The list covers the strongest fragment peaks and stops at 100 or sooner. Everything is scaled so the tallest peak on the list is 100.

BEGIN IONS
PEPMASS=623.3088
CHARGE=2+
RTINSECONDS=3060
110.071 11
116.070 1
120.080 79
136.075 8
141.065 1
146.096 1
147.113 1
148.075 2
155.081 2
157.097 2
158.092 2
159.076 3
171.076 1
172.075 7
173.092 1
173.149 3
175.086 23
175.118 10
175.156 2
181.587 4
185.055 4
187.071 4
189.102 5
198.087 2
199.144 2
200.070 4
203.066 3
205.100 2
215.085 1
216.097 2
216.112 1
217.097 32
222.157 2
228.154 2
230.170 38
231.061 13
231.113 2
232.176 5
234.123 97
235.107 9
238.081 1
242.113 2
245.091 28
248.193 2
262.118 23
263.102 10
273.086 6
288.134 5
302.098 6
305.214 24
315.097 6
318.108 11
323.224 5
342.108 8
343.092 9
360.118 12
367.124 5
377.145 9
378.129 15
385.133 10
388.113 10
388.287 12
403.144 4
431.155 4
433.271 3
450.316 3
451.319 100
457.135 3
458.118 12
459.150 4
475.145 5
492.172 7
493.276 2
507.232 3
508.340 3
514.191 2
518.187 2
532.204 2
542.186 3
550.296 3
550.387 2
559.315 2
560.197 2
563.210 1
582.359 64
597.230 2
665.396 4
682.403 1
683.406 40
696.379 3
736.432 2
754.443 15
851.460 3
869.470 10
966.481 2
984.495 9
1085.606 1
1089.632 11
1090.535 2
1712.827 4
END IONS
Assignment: NFDDATMK[TMTpro]
ID confidence: confident
Monoisotopic mass: 1244.6032 Da
Share of listed intensity explained: 63%
Backbone bonds with an ion: 6 of 7
Protein match: Calponin-2 (Cnn2, Q08093)
Fragment ions: 451.319 -> y1 | 234.123 -> a2 | 120.080 -> imm. F | 582.359 -> y2 | 683.406 -> y3 | 245.091 -> b2-NH3 | 305.214 -> whole tag | 262.118 -> b2 | 754.443 -> y4 | 378.129 -> int. FDD | 231.061 -> int. DD | 360.118 -> b3-NH3 | 869.470 -> y5 | 263.102 -> int. FD | 984.495 -> y6 | 377.145 -> b3 | 235.107 -> int. FD-CO | 492.172 -> b4 | 302.098 -> int. DDA | 475.145 -> b4-NH3 | 665.396 -> y3-H2O | 403.144 -> int. DDAT | 187.071 -> int. DA | 203.066 -> int. DD-CO | 159.076 -> int. DA-CO | 851.460 -> y5-H2O | 155.081 -> int. AT-H2O | 736.432 -> y4-H2O | 966.481 -> y6-H2O | 563.210 -> b5 | 173.092 -> int. AT

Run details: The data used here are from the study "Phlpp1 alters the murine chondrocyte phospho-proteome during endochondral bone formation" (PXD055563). The specimen is from Mus musculus. Experimental condition: material: chondrocytes; extract: total protein (unenriched); fraction: 11. The digest was prepared with trypsin. The peptides were measured on Orbitrap Fusion Lumos.